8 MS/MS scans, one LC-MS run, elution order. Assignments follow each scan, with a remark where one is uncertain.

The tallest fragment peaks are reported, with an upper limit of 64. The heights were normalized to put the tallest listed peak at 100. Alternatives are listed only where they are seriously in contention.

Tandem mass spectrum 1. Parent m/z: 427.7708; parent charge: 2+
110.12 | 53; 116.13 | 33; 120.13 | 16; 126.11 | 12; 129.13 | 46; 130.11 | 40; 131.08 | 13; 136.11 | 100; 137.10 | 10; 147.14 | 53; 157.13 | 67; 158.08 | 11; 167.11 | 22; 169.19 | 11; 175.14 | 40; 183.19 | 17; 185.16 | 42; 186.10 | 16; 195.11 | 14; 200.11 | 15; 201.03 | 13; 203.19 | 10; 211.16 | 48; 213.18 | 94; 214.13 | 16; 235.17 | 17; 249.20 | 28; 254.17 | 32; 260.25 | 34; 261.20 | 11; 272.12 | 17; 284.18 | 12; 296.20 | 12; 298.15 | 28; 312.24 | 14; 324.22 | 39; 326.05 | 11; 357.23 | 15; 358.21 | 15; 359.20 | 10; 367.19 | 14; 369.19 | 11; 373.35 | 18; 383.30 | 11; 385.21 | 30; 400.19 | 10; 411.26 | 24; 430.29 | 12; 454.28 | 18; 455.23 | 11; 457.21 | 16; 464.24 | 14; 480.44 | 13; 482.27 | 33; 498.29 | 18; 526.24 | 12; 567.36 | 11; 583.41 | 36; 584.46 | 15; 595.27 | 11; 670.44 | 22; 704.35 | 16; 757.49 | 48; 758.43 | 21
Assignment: DPLVGLLK - fairly confident
PTMs: none
Elemental formula: C40H71N9O11
Theoretical neutral mass: 853.5273 Da
Bonds covered: 6 of 7
Fragment ions: 129.13 -> y1-H2O+ | 147.14 -> y1+ | 185.16 -> a2+ | 195.11 -> b2-H2O+ | 213.18 -> b2+ | 260.25 -> y2+ | 298.15 -> a3+ | 326.05 -> b3+ | 373.35 -> y3+ | 430.29 -> y4+ | 464.24 -> b5-H2O+ | 482.27 -> b5+ | 595.27 -> b6+

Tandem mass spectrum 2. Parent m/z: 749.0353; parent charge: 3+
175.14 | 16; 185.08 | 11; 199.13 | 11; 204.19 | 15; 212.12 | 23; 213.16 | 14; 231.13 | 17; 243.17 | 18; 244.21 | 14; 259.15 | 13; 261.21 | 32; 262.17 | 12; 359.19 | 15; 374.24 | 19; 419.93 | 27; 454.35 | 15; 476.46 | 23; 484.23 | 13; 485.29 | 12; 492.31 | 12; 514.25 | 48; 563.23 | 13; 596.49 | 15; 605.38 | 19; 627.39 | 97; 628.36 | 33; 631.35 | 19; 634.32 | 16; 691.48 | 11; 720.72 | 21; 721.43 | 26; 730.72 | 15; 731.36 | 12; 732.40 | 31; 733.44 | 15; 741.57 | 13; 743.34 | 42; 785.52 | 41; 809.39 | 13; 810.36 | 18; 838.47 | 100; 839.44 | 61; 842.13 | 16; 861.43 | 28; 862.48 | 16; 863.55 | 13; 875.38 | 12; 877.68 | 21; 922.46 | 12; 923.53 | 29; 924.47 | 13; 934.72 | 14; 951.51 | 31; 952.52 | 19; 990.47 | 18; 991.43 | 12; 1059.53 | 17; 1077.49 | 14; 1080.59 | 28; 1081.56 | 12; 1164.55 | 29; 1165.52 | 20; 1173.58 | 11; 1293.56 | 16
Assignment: IREDLPN(deam)LESSEETEQINK - tentative; or IREDLPNLESSEETEQINK isolated at M+1 - tentative
The 1 Da shift has two readings: isotope or deamidation.
Fragment ions (best match): 243.17 -> y2-H2O+ | 261.21 -> y2+ | 374.24 -> y3+ | 514.25 -> b4+ | 627.39 -> b5+ | 631.35 -> y5+ | 732.40 -> y6+ | 733.44 -> y6+ isotope | 743.34 -> prec-H2O+++ | 810.36 -> y14++ | 861.43 -> y7+ | 862.48 -> y7+ isotope | 990.47 -> y8+ | 991.43 -> y8+ isotope | 1059.53 -> y9-H2O+ | 1077.49 -> y9+ | 1164.55 -> y10+ | 1165.52 -> y10+ isotope | 1293.56 -> y11+

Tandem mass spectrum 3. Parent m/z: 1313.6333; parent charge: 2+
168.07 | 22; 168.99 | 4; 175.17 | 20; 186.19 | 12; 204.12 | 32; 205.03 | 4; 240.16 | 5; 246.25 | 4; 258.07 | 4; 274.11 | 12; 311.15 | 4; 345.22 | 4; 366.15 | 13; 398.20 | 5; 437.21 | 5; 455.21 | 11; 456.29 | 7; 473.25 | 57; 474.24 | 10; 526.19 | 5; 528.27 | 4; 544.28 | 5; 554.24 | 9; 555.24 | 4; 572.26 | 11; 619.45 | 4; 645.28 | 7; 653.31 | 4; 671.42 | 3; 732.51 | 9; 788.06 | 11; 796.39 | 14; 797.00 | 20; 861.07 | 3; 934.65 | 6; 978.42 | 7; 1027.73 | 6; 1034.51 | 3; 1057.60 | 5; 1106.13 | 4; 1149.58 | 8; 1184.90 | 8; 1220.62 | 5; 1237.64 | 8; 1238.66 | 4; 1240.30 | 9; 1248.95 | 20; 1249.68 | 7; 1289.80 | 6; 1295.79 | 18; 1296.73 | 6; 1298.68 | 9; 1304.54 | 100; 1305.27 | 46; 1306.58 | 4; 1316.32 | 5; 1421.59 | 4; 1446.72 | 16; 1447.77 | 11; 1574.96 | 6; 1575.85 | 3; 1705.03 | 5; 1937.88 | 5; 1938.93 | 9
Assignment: EQASGVVSFEQPEYSVSRGDQVAR isolated at M+1 - leaning; or EQASGVVSFEQ(deam)PEYSVSRGDQVAR - doubtful
The 1 Da shift has two readings: isotope or deamidation.
Fragment ions (best match): 175.17 -> y1+ | 240.16 -> b2-H2O+ | 246.25 -> y2+ | 258.07 -> b2+ | 311.15 -> b3-H2O+ | 345.22 -> y3+ | 398.20 -> b4-H2O+ | 455.21 -> b5-H2O+ or y4-H2O+ | 473.25 -> b5+ or y4+ | 544.28 -> a6+ | 554.24 -> b6-H2O+ | 572.26 -> b6+ | 645.28 -> y6+ | 653.31 -> b7-H2O+ | 671.42 -> b7+ | 732.51 -> y13++ | 796.39 -> y14++ | 861.07 -> y15++ | 934.65 -> y16++ | 1027.73 -> y18++ | 1034.51 -> b10+ | 1057.60 -> y10-NH3+ | 1184.90 -> y22++ | 1220.62 -> y11-NH3+ | 1237.64 -> y11+ | 1238.66 -> y11+ isotope | 1248.95 -> y23++ | 1304.54 -> prec-H2O++ | 1446.72 -> y13-NH3+ | 1447.77 -> y13-NH3+ isotope | 1574.96 -> y14-NH3+ | 1575.85 -> y14-NH3+ isotope | 1937.88 -> y17-NH3+

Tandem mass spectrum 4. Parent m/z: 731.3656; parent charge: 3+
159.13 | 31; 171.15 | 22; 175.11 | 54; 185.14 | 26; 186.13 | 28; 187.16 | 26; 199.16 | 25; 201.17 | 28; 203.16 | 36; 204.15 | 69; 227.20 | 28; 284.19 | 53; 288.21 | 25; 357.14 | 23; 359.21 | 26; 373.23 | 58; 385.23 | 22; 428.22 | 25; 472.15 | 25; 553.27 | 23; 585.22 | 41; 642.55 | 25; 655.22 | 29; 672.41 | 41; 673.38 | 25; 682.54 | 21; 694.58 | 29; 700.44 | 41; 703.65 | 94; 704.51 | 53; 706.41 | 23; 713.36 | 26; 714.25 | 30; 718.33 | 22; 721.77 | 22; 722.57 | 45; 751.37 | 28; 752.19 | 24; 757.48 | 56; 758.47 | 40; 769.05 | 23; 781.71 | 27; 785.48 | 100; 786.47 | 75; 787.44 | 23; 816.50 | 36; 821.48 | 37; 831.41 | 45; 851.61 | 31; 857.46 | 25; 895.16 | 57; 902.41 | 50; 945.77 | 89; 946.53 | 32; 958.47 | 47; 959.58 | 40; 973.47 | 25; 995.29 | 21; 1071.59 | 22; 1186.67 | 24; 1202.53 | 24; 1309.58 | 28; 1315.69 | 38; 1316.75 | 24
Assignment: DSVTSAESVEDLTSQRIPEK isolated at M+1 - confident
PTMs: none
Elemental formula: C90H151N25O38
Theoretical neutral mass: 2190.0652 Da
Bonds covered: 11 of 19
Fragment ions: 175.11 -> a2+ | 185.14 -> b2-H2O+ | 203.16 -> b2+ | 373.23 -> y3+ | 385.23 -> b4-H2O+ | 472.15 -> b5-H2O+ | 642.55 -> y5+ | 751.37 -> y13++ | 851.61 -> y15++ | 857.46 -> y7+ | 895.16 -> y16++ | 945.77 -> y17++ | 958.47 -> y8+ or b18++ | 995.29 -> y18++ | 1071.59 -> y9+ | 1186.67 -> y10+ | 1315.69 -> y11+ | 1316.75 -> y11+ isotope

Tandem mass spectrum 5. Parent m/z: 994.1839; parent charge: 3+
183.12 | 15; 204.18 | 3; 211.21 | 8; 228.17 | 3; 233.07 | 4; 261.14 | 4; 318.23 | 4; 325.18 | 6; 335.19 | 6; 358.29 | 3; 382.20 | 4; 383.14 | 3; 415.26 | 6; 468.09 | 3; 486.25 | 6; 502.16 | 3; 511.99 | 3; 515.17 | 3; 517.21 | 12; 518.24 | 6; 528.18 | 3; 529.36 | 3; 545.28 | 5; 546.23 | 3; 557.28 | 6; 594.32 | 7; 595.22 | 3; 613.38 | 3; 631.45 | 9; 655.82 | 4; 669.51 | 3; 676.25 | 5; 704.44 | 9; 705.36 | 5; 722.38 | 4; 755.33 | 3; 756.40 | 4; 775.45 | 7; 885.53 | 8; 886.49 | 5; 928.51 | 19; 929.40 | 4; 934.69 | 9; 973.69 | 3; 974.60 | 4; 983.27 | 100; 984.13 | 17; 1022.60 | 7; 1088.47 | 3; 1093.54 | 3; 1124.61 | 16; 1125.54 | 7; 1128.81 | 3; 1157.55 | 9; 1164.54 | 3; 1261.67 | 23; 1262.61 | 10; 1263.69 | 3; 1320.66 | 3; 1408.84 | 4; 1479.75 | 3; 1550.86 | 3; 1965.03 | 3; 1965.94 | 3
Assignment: FIPINGYPIPPGYAAFPAAHYQPAGPPR isolated at M+1 - leaning; or FIPIN(deam)GYPIPPGYAAFPAAHYQPAGPPR - doubtful
The 1 Da shift has two readings: isotope or deamidation.
Fragment ions (best match): 233.07 -> a2+ | 261.14 -> b2+ | 358.29 -> b3+ | 594.32 -> y6+ | 595.22 -> y6+ isotope | 631.45 -> y12++ | 655.82 -> y19+++ | 704.44 -> y7-H2O+ | 705.36 -> y7-H2O+ isotope | 722.38 -> y7+ | 934.69 -> y18++ | 983.27 -> y19++ | 1022.60 -> y9+ | 1093.54 -> y10+ | 1164.54 -> y11+ | 1261.67 -> y12+ | 1262.61 -> y12+ isotope | 1408.84 -> y13+ | 1479.75 -> y14+ | 1550.86 -> y15+ | 1965.03 -> y19+ | 1965.94 -> y19+ isotope

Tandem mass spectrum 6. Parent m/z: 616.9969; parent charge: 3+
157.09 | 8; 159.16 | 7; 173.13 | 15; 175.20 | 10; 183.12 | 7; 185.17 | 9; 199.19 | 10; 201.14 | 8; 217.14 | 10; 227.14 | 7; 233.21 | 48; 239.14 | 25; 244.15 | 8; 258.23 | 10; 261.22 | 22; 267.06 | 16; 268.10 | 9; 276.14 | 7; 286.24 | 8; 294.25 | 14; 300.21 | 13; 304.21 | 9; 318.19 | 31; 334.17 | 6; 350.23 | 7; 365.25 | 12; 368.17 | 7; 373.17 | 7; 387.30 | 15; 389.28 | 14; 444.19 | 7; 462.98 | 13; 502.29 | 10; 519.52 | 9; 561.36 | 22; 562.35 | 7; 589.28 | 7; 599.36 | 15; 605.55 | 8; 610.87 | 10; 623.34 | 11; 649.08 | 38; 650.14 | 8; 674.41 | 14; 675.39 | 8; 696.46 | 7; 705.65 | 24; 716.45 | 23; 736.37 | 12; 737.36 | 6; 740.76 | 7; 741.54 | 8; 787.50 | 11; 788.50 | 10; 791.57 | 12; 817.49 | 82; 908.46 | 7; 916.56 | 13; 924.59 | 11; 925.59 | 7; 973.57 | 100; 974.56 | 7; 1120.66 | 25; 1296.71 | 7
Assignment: YCTAISGDLHILPVAFK isolated at M+1 - confident
PTMs: none
Elemental formula: C86H134N20O23S
Theoretical neutral mass: 1846.9651 Da
Bonds covered: 12 of 16
Fragment ions: 183.12 -> y3++ | 239.14 -> a2+ | 267.06 -> b2+ | 276.14 -> y2-H2O+ | 294.25 -> y2+ | 350.23 -> b3-H2O+ | 365.25 -> y3+ | 368.17 -> b3+ | 462.98 -> y8++ or b9++ | 519.52 -> y9++ | 561.36 -> y5+ | 562.35 -> y5+ isotope | 605.55 -> y11++ | 610.87 -> prec-H2O+++ | 649.08 -> y12++ | 674.41 -> y6+ | 675.39 -> y6+ isotope | 705.65 -> y13++ | 787.50 -> y7+ | 791.57 -> y15++ | 924.59 -> y8+ | 925.59 -> y8+ isotope | 1296.71 -> y12+

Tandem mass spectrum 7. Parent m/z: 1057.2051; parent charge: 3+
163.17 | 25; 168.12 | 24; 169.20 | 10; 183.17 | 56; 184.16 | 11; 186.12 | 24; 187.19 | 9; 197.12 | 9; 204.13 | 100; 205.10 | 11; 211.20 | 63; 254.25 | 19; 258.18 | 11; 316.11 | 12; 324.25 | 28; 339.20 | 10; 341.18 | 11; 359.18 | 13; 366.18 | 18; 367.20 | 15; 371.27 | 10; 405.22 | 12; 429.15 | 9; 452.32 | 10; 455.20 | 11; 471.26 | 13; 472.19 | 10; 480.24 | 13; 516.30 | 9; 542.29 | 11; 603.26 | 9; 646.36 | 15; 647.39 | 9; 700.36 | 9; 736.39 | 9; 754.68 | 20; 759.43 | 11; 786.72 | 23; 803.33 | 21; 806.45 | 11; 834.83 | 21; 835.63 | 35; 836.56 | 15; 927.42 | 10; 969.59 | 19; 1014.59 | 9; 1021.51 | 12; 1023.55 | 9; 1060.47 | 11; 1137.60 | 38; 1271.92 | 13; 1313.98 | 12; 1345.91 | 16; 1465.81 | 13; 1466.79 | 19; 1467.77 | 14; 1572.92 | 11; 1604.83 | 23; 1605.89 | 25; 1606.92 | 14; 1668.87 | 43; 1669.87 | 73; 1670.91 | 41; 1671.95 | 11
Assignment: GVPIIFADELDDSKPPPSSSM(ox)PLILQEEK isolated at M+1 - fairly confident
PTMs: oxidation on M21
Elemental formula: C141H226N32O48S
Theoretical neutral mass: 3167.5948 Da
Bonds covered: 9 of 28
Fragment ions: 254.25 -> b3+ | 258.18 -> y2-H2O+ | 405.22 -> y3+ | 452.32 -> a5+ | 480.24 -> b5+ | 516.30 -> y4-NH3+ | 646.36 -> y5+ | 759.43 -> y6+ | 786.72 -> y14++ | 834.83 -> y15++ | 969.59 -> y8+ | 1271.92 -> y23++ | 1668.87 -> y15+

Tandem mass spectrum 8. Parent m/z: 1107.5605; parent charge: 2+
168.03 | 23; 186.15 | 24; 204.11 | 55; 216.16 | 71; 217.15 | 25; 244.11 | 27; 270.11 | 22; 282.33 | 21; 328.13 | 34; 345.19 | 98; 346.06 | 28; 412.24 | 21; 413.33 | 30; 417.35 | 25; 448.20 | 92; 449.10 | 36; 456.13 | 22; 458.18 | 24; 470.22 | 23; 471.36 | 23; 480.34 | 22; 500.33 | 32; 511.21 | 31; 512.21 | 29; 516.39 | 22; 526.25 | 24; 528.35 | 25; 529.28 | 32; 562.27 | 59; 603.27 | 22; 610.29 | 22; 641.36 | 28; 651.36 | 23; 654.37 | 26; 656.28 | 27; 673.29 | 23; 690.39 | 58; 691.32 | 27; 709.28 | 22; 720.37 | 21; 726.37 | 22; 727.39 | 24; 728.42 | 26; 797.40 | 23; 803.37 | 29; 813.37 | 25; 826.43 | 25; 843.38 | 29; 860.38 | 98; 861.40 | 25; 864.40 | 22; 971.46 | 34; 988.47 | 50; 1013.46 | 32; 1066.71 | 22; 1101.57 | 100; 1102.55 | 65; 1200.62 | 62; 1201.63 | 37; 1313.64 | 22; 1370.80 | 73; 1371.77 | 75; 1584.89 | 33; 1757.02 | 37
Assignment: TNELGDGGVGLVLQGLQNPTCK isolated at M+1 - tentative; or TNELGDGGVGLVLQ(deam)GLQNPTCK - doubtful
The 1 Da shift has two readings: isotope or deamidation.
Fragment ions (best match): 216.16 -> b2+ | 328.13 -> b3-NH3+ | 345.19 -> b3+ | 448.20 -> y4+ | 449.10 -> y4+ isotope | 458.18 -> b4+ | 562.27 -> y5+ | 673.29 -> y6-NH3+ | 690.39 -> y6+ | 691.32 -> y6+ isotope | 726.37 -> b8-H2O+ or y14-H2O++ | 727.39 -> b8-NH3+ | 803.37 -> y7+ | 826.43 -> b9-NH3+ | 843.38 -> b9+ | 860.38 -> y8+ | 861.40 -> y8+ isotope | 971.46 -> y9-NH3+ | 988.47 -> y9+ | 1013.46 -> b11+ | 1101.57 -> y10+ | 1102.55 -> y10+ isotope | 1200.62 -> y11+ | 1201.63 -> y11+ isotope | 1313.64 -> y12+ | 1370.80 -> y13+ | 1371.77 -> y13+ isotope

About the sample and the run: Source species: Mus musculus. Cell surface proteins biotinylated with Sulfo-NHS-SS-biotin and enriched, then digested; about 1 µg loaded on Evotips and separated on an Evosep One (15 cm column, 44 min) coupled to an Orbitrap Fusion Lumos, positive mode, with ion trap CID MS2. Sample details: material: pancreatic cancer cells; genotype: wild type (parental); extract: cell surface biotinylation enrichment. Digestion enzyme: trypsin. Fragmentation by HCD; spectra measured on Orbitrap Fusion Lumos. Fragments were measured at unit resolution, so match them within 0.5 m/z.